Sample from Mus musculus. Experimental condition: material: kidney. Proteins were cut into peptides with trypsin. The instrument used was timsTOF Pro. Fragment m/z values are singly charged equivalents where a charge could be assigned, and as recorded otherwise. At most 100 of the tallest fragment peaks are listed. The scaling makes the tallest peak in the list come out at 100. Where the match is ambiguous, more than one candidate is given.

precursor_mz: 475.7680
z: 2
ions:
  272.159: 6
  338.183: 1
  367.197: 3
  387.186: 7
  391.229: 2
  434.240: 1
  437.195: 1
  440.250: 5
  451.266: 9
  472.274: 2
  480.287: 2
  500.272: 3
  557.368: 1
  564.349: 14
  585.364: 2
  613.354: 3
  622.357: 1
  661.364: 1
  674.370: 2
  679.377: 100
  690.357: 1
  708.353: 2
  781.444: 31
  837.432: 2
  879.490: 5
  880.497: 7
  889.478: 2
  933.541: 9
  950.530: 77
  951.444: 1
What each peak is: 272.159 [b2]; 338.183 [y2]; 387.186 [b3]; 434.240 [y3-NH3]; 440.250 [y6++]; 451.266 [y3]; 472.274 [a4]; 500.272 [b4]; 564.349 [y4]; 613.354 [b5]; 661.364 [y5-H2O]; 679.377 [y5]; 879.490 [y6]; 950.530 [parent]
Peptide matches: {"AK[Lactyl]DLLYR": "50%", "AK[Lactyl]DILYR": "25%", "something unlisted": "25%"}
These differ only by I and L, which have the same mass.
Precursor neutral mass: 949.521 Da